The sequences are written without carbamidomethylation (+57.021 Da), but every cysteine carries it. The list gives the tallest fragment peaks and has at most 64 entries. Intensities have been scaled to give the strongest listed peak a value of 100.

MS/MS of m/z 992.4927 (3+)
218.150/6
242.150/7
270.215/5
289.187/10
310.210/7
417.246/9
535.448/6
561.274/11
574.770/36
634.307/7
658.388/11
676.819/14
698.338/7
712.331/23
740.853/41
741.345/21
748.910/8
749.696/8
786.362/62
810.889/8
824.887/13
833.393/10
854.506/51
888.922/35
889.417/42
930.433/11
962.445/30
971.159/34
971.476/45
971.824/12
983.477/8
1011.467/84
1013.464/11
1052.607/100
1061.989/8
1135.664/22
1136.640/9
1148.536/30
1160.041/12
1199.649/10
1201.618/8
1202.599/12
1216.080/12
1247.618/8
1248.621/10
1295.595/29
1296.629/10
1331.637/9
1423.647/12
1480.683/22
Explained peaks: y2 at 218.150, internal-LQ at 242.150, y3 at 289.187, internal-PVL at 310.210, y4 at 417.246, b9^2 at 574.770, y6 at 658.388, b11^2 at 676.819, b12^2 at 712.331, b13^2 at 740.853, b6 at 786.362, b15^2 at 824.887, y8 at 854.506, b16^2 at 888.922, b16^2+i at 889.417, b17^2 at 962.445, precursor-CH4SO^3 at 971.159, a8 at 983.477, b8 at 1011.467, y10 at 1052.607, b9 at 1148.536, y11 at 1199.649, b22^2 at 1216.080, b10 at 1295.595, b12 at 1423.647, b13 at 1480.683
Potential peptides:
1. (+42.01)-SLEREEPQHFGAGPAQM(+15.99)PTPVLQQAAK (confidence 99%)
Elemental formula: C129H203N37O42S
Calculated monoisotopic mass: 2974.4607 Da
Precursor error: -1.5 ppm
Intensity explained: 73%
Bond coverage: 16 of 26
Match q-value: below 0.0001
From protein: Phosphoserine aminotransferase (SER1, P33330)
Protein's organism: Saccharomyces cerevisiae
Precursor neutral mass: 2974.456 Da
Stretches of unproven order: S1-E6, P7-Q8, P14-A15, P18-T19, P20-V21, A26-K27

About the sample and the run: Derived from Saccharomyces cerevisiae. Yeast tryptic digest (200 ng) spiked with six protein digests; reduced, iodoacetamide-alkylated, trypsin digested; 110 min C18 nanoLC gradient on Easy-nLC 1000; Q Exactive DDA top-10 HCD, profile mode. Sample details: strain: S288c (ATCC 204508); material: tryptic digest of whole cells with spiked-in protein digests; spike-in mixture: sample 1. Peptides were generated by digestion with trypsin. Setup: Q Exactive, HCD.